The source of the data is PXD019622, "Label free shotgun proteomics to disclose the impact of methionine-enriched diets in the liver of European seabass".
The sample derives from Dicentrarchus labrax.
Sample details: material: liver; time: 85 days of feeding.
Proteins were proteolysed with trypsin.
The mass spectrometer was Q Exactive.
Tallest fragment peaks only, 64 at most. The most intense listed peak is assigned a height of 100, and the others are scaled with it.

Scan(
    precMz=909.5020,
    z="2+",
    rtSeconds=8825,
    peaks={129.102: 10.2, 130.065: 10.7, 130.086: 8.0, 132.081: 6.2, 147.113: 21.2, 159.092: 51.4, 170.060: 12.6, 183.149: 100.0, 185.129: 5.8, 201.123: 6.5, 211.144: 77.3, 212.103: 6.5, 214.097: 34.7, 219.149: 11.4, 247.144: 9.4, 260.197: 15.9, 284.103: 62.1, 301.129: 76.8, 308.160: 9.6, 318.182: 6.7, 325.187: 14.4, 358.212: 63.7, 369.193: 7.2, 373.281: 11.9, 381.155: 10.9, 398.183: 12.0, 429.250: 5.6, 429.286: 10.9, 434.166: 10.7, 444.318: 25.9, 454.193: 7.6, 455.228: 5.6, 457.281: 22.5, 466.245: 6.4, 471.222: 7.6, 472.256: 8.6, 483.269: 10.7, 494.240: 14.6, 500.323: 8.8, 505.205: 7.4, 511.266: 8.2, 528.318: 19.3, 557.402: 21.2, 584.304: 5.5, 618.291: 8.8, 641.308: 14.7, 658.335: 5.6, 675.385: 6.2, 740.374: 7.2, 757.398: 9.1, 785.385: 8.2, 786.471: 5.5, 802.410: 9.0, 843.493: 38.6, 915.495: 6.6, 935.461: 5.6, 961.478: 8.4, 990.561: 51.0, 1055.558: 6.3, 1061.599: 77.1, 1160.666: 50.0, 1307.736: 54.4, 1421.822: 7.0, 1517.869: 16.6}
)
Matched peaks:
* 147.11 = y1 +K
* 260.20 = y2 +I
* 373.28 = y3 +L
* 444.32 = y4 +A
* 557.40 = y5 +I
* 786.47 = y7 +ND
* 843.49 = y8 +G
* 990.56 = y9 +F
* 1061.60 = y10 +A
* 1160.67 = y11 +V
* 1307.74 = y12 +F
* 1517.87 = y14 +PI
* 301.13 = b2 +WN
* 398.18 = b3 +P
* 511.27 = b4 +I
* 658.34 = b5 +F
* 757.40 = b6 +V
* 129.10 = y1-H2O
* 130.09 = y1-NH3
* 284.10 = b2-NH3
* 381.16 = b3-NH3
* 494.24 = b4-NH3
* 641.31 = b5-NH3
* 740.37 = b6-NH3
* 483.27 = a4
* 183.15 = PI-CO internal
* 185.13 = IA internal
* 211.14 = PI internal
* 212.10 = NP internal
* 219.15 = FV-CO internal
* 247.14 = FV internal
* 318.18 = FVA internal
* 325.19 = NPI internal
* 358.21 = PIF internal
* 434.17 = FGND internal
* 457.28 = PIFV internal
* 472.26 = NPIF internal
* 528.32 = PIFVA internal
* 675.39 = PIFVAF internal
* 159.09 = immonium W
Peptide matches: {"WNPIFVAFGNDIALIK": 0.99}
Molecular formula: C89H132N20O21 | Calculated mass: 1816.9876 Da | Explained intensity: 83% | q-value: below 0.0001 | Organism: Dicentrarchus labrax | Order not fixed by the main ion series: W1-N2, N10-D11